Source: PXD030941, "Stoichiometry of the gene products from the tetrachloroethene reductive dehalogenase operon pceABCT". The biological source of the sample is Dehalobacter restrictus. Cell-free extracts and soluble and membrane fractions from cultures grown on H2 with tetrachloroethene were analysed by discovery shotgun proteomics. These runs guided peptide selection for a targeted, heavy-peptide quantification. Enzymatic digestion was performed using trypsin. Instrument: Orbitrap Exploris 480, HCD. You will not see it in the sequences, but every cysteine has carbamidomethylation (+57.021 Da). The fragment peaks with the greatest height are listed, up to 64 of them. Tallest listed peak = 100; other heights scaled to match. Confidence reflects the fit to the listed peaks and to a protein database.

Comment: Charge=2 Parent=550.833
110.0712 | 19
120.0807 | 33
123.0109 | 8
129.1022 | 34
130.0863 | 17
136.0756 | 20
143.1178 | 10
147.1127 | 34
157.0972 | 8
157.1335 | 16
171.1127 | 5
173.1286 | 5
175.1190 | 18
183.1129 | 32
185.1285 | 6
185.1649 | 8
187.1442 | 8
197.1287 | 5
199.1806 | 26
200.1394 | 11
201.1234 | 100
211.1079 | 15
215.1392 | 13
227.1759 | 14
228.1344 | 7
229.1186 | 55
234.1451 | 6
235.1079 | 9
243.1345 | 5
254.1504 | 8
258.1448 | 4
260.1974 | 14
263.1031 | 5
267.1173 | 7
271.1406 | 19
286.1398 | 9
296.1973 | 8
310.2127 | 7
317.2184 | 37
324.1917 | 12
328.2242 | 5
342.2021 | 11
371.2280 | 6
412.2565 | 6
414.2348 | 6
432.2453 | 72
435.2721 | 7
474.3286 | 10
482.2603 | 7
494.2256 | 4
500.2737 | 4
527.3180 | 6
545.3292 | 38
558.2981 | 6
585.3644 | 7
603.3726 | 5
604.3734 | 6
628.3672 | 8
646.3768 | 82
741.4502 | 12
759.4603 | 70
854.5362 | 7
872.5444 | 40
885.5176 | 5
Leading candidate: EVILTLDGLK
Match probability: 0.99
Modified residues: none
Theoretical neutral mass: 1099.6489 Da
Matched intensity: 70%
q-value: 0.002
From protein: Transcription elongation factor GreA (greA, A0A857DDT4)
Precursor neutral mass: 1099.651 Da
Fragment matches:
| m/z | ion |
|---|---|
| 129.1022 | y1-H2O |
| 130.0863 | y1-NH3 |
| 143.1178 | internal GL-CO |
| 147.1127 | y1 |
| 171.1127 | internal GL |
| 187.1442 | internal LT-CO |
| 197.1287 | internal LT-H2O |
| 199.1806 | internal IL-CO |
| 201.1234 | a2 |
| 211.1079 | b2-H2O |
| 215.1392 | internal LT |
| 227.1759 | internal IL |
| 229.1186 | b2 |
| 260.1974 | y2 |
| 286.1398 | internal LDG |
| 310.2127 | internal ILT-H2O |
| 317.2184 | y3 |
| 324.1917 | b3-H2O |
| 328.2242 | internal ILT |
| 342.2021 | b3 |
| 371.2280 | y7-H2O²⁺ |
| 414.2348 | y4-H2O |
| 432.2453 | y4 |
| 527.3180 | y5-H2O |
| 545.3292 | y5 |
| 628.3672 | y6-H2O |
| 646.3768 | y6 |
| 741.4502 | y7-H2O |
| 759.4603 | y7 |
| 854.5362 | y8-H2O |
| 872.5444 | y8 |